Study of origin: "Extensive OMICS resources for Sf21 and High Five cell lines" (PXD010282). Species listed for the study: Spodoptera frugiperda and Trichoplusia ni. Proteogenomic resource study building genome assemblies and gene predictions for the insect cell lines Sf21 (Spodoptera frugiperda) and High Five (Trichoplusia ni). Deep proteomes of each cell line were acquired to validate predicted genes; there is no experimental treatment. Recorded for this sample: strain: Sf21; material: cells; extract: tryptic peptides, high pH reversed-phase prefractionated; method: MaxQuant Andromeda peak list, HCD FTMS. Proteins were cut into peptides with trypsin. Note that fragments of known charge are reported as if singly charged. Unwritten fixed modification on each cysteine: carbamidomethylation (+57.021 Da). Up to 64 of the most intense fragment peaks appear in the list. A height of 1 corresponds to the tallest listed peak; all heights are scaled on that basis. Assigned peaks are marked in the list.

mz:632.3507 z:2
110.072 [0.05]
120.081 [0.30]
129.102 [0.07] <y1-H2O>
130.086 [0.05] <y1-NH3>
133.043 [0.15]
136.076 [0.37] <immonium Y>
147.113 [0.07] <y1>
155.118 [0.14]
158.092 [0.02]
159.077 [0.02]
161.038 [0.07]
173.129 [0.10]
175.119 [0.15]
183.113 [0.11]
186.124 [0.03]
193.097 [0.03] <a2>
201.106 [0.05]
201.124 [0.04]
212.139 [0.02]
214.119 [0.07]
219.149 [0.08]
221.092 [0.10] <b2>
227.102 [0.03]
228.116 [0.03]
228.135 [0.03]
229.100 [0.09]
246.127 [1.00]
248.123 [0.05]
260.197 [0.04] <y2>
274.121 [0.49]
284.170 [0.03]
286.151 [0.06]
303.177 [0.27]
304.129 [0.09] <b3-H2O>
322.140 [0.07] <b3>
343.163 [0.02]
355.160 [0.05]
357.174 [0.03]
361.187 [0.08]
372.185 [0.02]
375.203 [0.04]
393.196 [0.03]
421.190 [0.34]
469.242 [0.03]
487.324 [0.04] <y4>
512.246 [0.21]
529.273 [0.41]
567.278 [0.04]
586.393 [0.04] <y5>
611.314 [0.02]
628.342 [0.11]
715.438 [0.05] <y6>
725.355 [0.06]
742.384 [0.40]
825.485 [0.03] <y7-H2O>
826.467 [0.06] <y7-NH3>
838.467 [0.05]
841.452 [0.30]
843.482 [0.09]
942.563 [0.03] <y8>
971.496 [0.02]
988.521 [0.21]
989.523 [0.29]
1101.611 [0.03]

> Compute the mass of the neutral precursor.
Subtract 1.00728 from the m/z and multiply the result by 2: 1262.687 Da.

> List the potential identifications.
YGTVQEVNLLK
Match confidence: secure

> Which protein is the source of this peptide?
RNA-binding protein 28 isoform X1 (LOC118271412, A0A9R0DQS5, Spodoptera frugiperda), residues 49 to 59 (shared; other genes: 1).